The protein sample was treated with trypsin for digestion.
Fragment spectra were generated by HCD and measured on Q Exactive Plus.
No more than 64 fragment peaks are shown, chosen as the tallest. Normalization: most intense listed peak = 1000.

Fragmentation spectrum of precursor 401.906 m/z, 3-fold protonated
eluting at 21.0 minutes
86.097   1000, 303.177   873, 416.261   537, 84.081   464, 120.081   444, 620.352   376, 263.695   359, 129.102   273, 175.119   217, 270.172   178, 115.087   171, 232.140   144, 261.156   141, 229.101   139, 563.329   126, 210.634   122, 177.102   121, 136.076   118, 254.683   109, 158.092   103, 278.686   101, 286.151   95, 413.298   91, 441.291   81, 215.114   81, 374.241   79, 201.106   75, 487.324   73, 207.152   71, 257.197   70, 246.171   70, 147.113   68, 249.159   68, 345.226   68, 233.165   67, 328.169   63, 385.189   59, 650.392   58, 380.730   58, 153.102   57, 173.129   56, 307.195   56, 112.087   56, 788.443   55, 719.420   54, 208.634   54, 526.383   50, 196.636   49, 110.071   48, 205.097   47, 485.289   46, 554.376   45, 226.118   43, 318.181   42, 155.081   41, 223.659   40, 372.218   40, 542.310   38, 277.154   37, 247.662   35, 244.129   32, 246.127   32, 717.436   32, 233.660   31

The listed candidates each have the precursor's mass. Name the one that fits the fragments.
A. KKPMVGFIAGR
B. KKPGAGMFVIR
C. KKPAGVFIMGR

KKPMVGFIAGR (A).

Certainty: confident, 99%
Ion assignments: {"immonium K-NH3": 84.08, "immonium L/I": 86.10, "immonium R-NH3": 112.09, "immonium F": 120.08, "b(2)(2+)": 129.10, "y(1)-NH3": 158.09, "y(1)": 175.12, "int GF-CO": 177.10, "int PM-CO": 201.11, "int GF": 205.10, "y(4)(2+)": 208.63, "y(2)-NH3": 215.11, "int PM": 229.10, "y(2)": 232.14, "b(2)": 257.20, "y(3)-NH3": 286.15, "y(3)": 303.18, "int GFI": 318.18, "int PMV": 328.17, "int PMVG": 385.19, "y(4)": 416.26, "b(4)": 485.29, "y(5)": 563.33, "y(6)": 620.35, "y(7)": 719.42, "b(7)": 788.44}